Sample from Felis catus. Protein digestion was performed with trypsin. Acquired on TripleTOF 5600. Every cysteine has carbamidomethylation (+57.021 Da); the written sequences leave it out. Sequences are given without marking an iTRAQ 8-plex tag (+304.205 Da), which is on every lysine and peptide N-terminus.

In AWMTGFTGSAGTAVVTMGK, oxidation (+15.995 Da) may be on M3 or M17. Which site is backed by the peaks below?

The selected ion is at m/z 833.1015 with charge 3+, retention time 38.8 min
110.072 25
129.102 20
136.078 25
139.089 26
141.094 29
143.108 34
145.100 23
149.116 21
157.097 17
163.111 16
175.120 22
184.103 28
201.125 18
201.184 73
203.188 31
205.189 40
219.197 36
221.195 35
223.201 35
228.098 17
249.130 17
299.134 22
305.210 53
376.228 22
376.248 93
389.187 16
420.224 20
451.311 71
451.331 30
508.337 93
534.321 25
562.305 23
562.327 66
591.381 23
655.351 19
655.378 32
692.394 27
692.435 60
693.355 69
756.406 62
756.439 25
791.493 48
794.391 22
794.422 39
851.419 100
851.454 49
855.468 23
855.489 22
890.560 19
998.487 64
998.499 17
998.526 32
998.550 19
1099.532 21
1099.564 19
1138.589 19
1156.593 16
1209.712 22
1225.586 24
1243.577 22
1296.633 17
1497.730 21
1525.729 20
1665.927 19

M17 fits y(3) at 655.378, b(4) at 794.422 and b(5) at 851.454; the alternative, M3, fails to. So it is M17: AWMTGFTGSAGTAVVTM[+15.9949]GK.

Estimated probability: 99%
Matched peaks: 451.311 [y(1)]; 508.337 [y(2)]; 655.378 [y(3)]; 855.489 [y(5)]; 376.248 [b(1)]; 562.327 [b(2)]; 794.422 [b(4)]; 851.454 [b(5)]; 998.499 [b(6)]; 1099.564 [b(7)]; 1156.593 [b(8)]; 791.493 [y(5)-CH4SO]; 890.560 [y(6)-CH4SO]; 1225.586 [b(9)-H2O]; 1296.633 [b(10)-H2O]; 1525.729 [b(13)-H2O]; 305.210 [cleaved tag]